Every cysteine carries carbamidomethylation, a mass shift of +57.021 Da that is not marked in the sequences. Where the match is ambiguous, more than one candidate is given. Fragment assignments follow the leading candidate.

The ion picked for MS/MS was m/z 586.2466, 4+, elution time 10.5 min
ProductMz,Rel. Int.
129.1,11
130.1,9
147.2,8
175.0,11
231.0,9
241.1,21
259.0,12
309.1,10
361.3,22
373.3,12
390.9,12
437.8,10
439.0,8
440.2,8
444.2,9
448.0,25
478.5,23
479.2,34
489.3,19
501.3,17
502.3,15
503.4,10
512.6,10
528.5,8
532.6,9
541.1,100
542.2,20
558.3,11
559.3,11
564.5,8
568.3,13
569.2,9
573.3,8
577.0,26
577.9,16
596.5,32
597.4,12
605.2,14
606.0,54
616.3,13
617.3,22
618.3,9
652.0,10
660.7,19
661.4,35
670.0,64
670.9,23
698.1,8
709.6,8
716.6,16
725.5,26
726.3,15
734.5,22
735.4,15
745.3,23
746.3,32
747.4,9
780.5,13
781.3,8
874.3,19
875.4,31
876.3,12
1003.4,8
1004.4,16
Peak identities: 175.0 y1 | 361.3 y3 or y9^3 | 373.3 b6^2 | 390.9 y6^2 | 437.8 b7^2 | 489.3 y4 | 501.3 b4 | 541.1 y9^2 | 606.0 y10^2 | 616.3 b5 | 617.3 y5 | 618.3 y5 M+1 | 661.4 b16^3 or y11-H2O^2 | 670.0 y11^2 | 709.6 y17^3 | 745.3 b6 | 780.5 y6 | 781.3 y6 M+1 | 874.3 b7 | 1003.4 b8
Proposed peptides:
- SQREDEEEEEGEN[Deamidated]YQKGER, 65%
- SQREDEEEEEGENYQ[Deamidated]KGER, 20%
- SQREDEEEEEGENYQKGER at M+1, 5%
Protein: Secretogranin-1 (CHGB, P05060) | Position in protein: 160-178 | Species: Homo sapiens

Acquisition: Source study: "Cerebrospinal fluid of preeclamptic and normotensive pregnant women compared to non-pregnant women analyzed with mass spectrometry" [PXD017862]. The sample was taken from Homo sapiens. The study asks whether pregnancy-related proteins in cerebrospinal fluid are associated with preeclampsia. CSF collected at spinal anesthesia from preeclamptic women, normotensive pregnant women and non-pregnant women was compared by label-free proteomics. Recorded for this sample: material: cerebrospinal fluid; clinical group: non-pregnant. The sample was digested using trypsin. MS/MS on Orbitrap Fusion Lumos, fragmentation by HCD. Fragments were measured at unit resolution, so match them within 0.5 m/z.